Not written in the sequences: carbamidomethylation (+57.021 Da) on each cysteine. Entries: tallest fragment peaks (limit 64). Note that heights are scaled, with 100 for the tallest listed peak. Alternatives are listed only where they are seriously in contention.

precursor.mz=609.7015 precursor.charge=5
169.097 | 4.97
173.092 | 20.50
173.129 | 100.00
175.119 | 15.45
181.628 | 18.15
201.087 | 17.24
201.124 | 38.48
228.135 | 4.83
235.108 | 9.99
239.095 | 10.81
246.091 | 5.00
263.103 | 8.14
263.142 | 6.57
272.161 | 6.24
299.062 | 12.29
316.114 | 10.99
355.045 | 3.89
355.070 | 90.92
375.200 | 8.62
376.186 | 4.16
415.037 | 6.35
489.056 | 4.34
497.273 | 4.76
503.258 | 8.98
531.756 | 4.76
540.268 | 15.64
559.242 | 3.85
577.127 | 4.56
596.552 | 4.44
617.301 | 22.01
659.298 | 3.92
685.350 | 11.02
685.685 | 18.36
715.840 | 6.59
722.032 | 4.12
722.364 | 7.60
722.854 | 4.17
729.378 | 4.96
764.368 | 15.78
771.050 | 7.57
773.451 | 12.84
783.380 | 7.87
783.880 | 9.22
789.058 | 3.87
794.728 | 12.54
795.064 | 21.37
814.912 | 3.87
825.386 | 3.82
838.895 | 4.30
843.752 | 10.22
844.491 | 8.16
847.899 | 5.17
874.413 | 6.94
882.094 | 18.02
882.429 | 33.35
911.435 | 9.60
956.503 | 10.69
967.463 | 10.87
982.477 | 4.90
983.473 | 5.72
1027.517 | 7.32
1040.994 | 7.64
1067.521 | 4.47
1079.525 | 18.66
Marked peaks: -
Leading candidate: no peptide assigned

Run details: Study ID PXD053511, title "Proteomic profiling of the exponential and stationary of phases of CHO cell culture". Biological source: Cricetulus griseus. Conditions of this sample: strain: CHO-K1GS (non-antibody producing); material: cell pellet; medium: CD FortiCHO with 4 mM L-glutamine; treatment: cycloheximide before harvest; dose: 100 µg/ml for 5 min; time: 96 h (exponential phase). Proteins were digested with trypsin. MS2 spectra: HCD, acquired on Orbitrap Eclipse.